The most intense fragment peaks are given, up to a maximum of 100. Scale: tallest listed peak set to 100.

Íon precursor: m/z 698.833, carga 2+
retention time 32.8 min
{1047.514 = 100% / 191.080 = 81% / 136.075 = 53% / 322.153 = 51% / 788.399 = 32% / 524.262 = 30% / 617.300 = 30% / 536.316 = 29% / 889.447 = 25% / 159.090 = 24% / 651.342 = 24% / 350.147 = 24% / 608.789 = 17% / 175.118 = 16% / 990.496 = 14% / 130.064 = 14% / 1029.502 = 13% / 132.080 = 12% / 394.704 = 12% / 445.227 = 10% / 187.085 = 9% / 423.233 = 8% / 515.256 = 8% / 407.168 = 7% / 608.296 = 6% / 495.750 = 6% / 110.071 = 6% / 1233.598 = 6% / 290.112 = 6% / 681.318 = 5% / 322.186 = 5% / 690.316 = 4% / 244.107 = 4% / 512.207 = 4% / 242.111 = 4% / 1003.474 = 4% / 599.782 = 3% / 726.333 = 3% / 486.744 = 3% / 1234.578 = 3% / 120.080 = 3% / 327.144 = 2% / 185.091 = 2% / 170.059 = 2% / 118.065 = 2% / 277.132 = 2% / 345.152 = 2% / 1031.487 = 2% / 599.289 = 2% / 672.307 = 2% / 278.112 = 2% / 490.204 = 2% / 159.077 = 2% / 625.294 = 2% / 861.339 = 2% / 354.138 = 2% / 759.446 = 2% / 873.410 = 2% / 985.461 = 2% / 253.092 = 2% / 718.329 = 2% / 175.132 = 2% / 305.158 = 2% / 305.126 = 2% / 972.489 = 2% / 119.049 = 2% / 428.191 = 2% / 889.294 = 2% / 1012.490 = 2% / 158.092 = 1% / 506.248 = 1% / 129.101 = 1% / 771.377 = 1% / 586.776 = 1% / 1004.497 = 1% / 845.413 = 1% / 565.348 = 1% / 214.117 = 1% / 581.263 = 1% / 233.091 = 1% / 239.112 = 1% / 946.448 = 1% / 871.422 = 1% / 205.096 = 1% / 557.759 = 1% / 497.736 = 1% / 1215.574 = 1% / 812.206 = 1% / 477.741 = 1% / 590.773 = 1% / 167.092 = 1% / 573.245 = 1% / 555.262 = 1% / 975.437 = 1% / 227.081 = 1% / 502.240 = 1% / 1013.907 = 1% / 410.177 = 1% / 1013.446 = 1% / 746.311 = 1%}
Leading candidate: YWGTTHDLTFR
P(correct): 99%
Molecular formula: C65H89N17O18
Calculated monoisotopic mass: 1395.6571 Da
Bond coverage: 10 of 10
Protein match: Multifunctional protein CAD (CAD, P27708)
Residues: 921-931
Neutral mass: 1395.651 Da
Residues the ladder does not order: none
Fragment matches: 110.07 imm H | 120.08 imm F | 136.08 imm Y | 158.09 y(1)-NH3 | 159.08 internal-GT | 159.09 imm W | 175.12 y(1) | 239.11 internal-TH | 244.11 internal-WG | 253.09 internal-HD | 305.16 y(2)-NH3 | 322.15 a(2) | 322.19 y(2) | 327.14 internal-WGT-H2O | 345.15 internal-WGT | 350.15 b(2) | 354.14 internal-THD | 394.70 y(6)++ | 407.17 b(3) | 423.23 y(3) | 445.23 y(7)++ | 486.74 y(8)-H2O++ | 490.20 b(4)-H2O | 495.75 y(8)++ | 515.26 y(9)-H2O++ | 524.26 y(9)++ | 536.32 y(4) | 608.30 y(10)-H2O++ | 608.79 y(10)-NH3++ | 617.30 y(10)++ | 651.34 y(5) | 690.32 prec-NH3++ | 771.38 y(6)-NH3 | 788.40 y(6) | 861.34 b(7) | 889.45 y(7) | 972.49 y(8)-H2O | 990.50 y(8) | 1029.50 y(9)-H2O | 1047.51 y(9) | 1215.57 y(10)-H2O | 1233.60 y(10)

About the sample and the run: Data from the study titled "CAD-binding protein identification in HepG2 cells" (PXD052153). The sample comes from Homo sapiens. Sample details: strain: HepG2; material: cell lysate; genotype: stable expression of FLAG-tagged CAD; treatment: pull-down with bait FLAG-CAD; extract: anti-FLAG M2 affinity purification, on-bead tryptic digest. Protein digestion was performed with trypsin. The spectra come from Q Exactive, and fragmentation was by HCD.